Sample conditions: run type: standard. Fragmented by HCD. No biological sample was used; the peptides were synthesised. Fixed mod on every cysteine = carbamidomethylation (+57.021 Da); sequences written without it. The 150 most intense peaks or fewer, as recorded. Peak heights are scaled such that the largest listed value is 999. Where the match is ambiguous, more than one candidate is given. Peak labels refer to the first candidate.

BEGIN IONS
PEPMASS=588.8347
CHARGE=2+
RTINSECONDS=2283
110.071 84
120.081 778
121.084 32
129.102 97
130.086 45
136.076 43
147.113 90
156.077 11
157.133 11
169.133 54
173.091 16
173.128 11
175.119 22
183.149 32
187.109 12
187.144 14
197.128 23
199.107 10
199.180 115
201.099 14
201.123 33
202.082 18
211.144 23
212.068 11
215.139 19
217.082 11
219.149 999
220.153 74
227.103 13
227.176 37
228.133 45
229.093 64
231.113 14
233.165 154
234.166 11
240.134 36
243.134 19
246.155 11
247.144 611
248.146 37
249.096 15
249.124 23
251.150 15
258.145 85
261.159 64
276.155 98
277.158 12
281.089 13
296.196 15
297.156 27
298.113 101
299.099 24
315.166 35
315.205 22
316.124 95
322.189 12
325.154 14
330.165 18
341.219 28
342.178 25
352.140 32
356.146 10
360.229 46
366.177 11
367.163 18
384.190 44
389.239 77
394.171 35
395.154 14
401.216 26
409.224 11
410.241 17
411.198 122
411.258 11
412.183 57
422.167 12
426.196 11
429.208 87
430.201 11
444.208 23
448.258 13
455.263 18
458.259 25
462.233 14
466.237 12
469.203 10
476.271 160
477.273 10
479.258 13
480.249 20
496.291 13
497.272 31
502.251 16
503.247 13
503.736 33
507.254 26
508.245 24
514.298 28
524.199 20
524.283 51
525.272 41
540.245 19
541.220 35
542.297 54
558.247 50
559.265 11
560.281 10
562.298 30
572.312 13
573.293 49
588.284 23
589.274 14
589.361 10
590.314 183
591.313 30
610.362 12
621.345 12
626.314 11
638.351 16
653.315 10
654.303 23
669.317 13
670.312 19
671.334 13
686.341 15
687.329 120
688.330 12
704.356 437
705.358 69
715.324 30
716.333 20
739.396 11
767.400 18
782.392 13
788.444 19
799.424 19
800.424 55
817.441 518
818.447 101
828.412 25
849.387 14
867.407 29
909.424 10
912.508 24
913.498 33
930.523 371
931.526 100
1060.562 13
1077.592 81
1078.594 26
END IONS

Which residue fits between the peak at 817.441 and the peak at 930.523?
A difference of 113.082 is observed; it matches leucine or isoleucine (L/I), residue mass 113.084.

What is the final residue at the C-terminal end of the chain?
K, lysine.

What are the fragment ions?
147.113 y1; 276.155 y2; 389.239 y3; 476.271 y4; 704.356 y6; 817.441 y7; 409.224 y7(2+); 930.523 y8; 1077.592 y9; 247.144 b2; 360.229 b3; 129.102 y1-H2O; 130.086 y1-NH3; 258.145 y2-H2O; 458.259 y4-H2O; 573.293 y5-NH3; 686.341 y6-H2O; 687.329 y6-NH3; 799.424 y7-H2O; 912.508 y8-H2O; 913.498 y8-NH3; 1060.562 y9-NH3; 219.149 a2; 173.128 SL-CO internal; 199.180 II-CO internal; 201.099 NN-CO internal; 201.123 SL internal; 202.082 NS internal; 215.139 LE-CO internal; 227.176 II internal; 228.133 IN internal; 229.093 NN internal; 233.165 FI-CO internal; 243.134 LE internal; 261.159 FI internal; 297.156 NSL-H2O internal; 298.113 NNS-H2O internal; 315.166 NSL internal; 316.124 NNS internal; 330.165 SLE internal; 341.219 IIN internal; 342.178 INN internal; 429.208 INNS internal; 444.208 NSLE internal; 455.263 IINN internal; 120.081 immonium F; 121.084 immonium F iso1; 220.153 a2 iso1; 234.166 FI-CO internal iso1; 248.146 b2 iso1; 277.158 y2 iso1; 477.273 y4 iso1; 688.330 y6-NH3 iso1; 705.358 y6 iso1; 818.447 y7 iso1; 931.526 y8 iso1; 1078.594 y9 iso1

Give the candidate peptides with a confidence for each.
VFIINNSLEK - 0.99

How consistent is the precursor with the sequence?
The calculated m/z equals 588.8348; accordingly, the error equals -0.2 ppm.

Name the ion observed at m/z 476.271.
Peak m/z 476.271 -> y4: the last 4 residues (SLEK), charge 1+.